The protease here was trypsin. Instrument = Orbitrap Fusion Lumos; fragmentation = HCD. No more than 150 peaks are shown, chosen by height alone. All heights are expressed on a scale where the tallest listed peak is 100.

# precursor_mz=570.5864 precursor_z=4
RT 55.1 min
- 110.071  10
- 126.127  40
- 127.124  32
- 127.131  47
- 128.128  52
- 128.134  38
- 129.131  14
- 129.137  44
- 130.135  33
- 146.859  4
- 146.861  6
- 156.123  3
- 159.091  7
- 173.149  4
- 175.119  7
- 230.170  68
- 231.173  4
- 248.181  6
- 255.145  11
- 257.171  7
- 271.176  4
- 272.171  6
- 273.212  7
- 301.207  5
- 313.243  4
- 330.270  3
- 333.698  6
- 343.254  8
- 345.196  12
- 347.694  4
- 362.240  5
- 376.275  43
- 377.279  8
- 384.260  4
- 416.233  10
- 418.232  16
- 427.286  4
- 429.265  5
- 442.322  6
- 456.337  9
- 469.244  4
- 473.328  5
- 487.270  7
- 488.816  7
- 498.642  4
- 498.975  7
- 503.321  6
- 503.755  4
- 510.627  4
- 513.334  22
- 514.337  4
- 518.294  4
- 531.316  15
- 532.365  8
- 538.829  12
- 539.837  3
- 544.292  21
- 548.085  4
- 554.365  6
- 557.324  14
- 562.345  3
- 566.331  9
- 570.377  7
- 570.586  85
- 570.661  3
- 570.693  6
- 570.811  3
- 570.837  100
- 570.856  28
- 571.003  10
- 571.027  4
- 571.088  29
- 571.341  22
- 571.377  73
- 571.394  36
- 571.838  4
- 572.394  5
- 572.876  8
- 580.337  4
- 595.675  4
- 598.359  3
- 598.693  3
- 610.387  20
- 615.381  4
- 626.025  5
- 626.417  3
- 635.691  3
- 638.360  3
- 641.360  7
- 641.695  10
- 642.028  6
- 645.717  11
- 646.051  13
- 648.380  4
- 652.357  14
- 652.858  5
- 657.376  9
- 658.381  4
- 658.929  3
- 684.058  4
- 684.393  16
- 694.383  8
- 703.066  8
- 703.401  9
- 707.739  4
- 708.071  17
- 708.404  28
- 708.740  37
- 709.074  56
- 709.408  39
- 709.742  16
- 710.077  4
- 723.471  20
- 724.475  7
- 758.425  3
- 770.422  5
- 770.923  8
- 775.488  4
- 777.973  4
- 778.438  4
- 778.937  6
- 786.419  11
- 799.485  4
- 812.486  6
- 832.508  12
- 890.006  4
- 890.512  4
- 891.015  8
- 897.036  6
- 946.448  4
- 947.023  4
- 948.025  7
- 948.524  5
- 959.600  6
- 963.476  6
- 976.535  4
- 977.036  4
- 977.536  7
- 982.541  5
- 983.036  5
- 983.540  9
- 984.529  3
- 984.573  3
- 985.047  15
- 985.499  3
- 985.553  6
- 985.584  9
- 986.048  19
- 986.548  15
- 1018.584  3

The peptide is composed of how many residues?
A total of 14 residues.

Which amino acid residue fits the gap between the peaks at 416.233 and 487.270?
The separation is 71.037, consistent with alanine (A) at residue mass 71.037.

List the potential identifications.
  [TMT6plex]-DAAGLEC[Carbamidomethyl]K[TMT6plex]PRPLHK[TMT6plex] [firm, 99%]

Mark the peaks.
376.275 (y1); 513.334 (y2); 257.171 (y2(2+)); 626.417 (y3); 723.471 (y4); 362.240 (y4(2+)); 488.816 (y6(2+)); 498.642 (y8(3+)); 897.036 (y11(2+)); 598.359 (y11(3+)); 645.717 (y13(3+)); 345.196 (b1); 416.233 (b2); 487.270 (b3); 544.292 (b4); 657.376 (b5); 786.419 (b6); 946.448 (b7); 652.357 (b8(2+)); 778.937 (b10(2+)); 959.600 (y6-NH3); 658.929 (y7-NH3(2+)); 770.422 (b10-NH3(2+)); 758.425 (a6); 566.331 (precursor-NH3(4+)); 570.586 (precursor(4+)); 110.071 (immonium H); 230.170 (intact tag); 126.127 (tag reporter); 127.124 (tag reporter); 127.131 (tag reporter); 128.128 (tag reporter); 128.134 (tag reporter); 129.131 (tag reporter); 129.137 (tag reporter); 130.135 (tag reporter); 231.173 (intact tag iso1); 377.279 (y1 iso1); 498.975 (y8(3+) iso1); 514.337 (y2 iso1); 598.693 (y11(3+) iso1); 646.051 (y13(3+) iso1); 652.858 (b8(2+) iso1); 658.381 (b5 iso1); 724.475 (y4 iso1); 770.923 (b10-NH3(2+) iso1)

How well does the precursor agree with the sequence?
Calculated m/z: 570.5870; error: -1.0 ppm.